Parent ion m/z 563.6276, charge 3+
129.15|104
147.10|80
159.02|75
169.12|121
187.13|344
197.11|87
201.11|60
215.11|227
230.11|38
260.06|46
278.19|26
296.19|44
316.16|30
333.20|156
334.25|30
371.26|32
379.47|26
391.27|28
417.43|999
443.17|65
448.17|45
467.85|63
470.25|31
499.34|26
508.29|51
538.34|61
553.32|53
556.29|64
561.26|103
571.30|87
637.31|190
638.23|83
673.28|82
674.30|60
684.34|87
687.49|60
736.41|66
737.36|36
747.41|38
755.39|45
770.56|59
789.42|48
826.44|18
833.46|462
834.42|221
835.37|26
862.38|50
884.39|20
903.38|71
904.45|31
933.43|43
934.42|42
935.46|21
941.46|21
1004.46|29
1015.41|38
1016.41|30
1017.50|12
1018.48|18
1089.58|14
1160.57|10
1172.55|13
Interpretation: MQEKGVINDILDWK
Reliability: 99%
Modified residues: none; Monoisotopic mass: 1687.8603 Da; Precursor mass error: +0.4 ppm; Explained intensity: 19%; Protein's organism: Mus musculus; Order not fixed by the main ion series: M1-Q2, E3-K4, G5-V6
Marked peaks: y1+ = 147.10 | y2+ = 333.20 | y3+ = 448.17 | y4+ = 561.26 | y6+ = 789.42 | y7+ = 903.38 | y10+ = 1172.55 | b2+ = 260.06 | b6+ = 673.28 | b9+ = 1015.41 | b9++ = 508.29 | y1-H2O+ = 129.15 | y2-NH3+ = 316.16 | immonium W = 159.02 | y7+ 13C = 904.45

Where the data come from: Digestion protease: trypsin. The spectra come from Orbitrap Fusion, and fragmentation was by HCD. Fragment masses are of low resolution, good to about 0.5 m/z.